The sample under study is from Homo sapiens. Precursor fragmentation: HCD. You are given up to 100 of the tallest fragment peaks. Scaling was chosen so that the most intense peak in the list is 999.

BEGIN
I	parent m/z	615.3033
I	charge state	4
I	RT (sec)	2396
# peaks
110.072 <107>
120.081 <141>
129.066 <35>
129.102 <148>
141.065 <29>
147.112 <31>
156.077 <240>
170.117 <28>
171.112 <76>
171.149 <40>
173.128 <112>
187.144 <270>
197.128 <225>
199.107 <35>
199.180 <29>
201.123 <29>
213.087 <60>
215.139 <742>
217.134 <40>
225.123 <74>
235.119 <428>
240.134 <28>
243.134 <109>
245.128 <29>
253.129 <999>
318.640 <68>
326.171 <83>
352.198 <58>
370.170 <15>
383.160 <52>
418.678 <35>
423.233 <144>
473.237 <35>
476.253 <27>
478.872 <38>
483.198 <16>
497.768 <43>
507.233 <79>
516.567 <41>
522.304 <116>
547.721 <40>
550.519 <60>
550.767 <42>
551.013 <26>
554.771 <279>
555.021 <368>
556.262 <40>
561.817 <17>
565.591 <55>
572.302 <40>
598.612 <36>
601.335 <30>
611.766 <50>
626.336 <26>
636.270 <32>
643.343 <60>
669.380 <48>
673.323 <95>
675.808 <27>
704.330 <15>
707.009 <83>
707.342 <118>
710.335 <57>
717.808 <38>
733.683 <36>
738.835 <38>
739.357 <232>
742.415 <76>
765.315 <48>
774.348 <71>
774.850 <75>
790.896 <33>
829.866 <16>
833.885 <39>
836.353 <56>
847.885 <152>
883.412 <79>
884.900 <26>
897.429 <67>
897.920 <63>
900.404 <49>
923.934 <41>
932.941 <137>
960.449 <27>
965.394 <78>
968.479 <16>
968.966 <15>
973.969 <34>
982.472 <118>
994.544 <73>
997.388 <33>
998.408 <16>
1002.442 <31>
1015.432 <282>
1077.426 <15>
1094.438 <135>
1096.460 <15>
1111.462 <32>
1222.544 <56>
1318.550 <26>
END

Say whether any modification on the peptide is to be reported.
No, nothing to report.

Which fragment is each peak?
- y2, 253.129
- a2, 215.139
- y2-H2O, 235.119
- y20++++ iso1, 555.021
- y20++++, 554.771
- y1, 156.077
- y20+++, 739.357
- y4, 423.233
- imm(F), 120.081
- y19+++ iso1, 707.342
- y5, 522.304
- b2, 243.134
- imm(H), 110.072
- y18+++, 673.323
- int. PDL, 326.171
- y19+++, 707.009
- int. PTGNH, 507.233
- b2-H2O, 225.123
- y9, 994.544
- int. PDLFVA, 643.343
- y3, 352.198
- y6, 669.380
- y9++, 497.768
- y16++, 923.934
- int. PDLF, 473.237
- y14++, 790.896
- int. PTGNHE, 636.270
- b17-NH3++, 960.449
- y11++, 626.336
- b12-H2O, 1318.550
- y10++, 561.817
- b15-H2O++, 829.866
- int. PTGN, 370.170
- b17++, 968.966

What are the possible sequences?
ELPTGNHEEAEEKPDLFVAVPH (firm)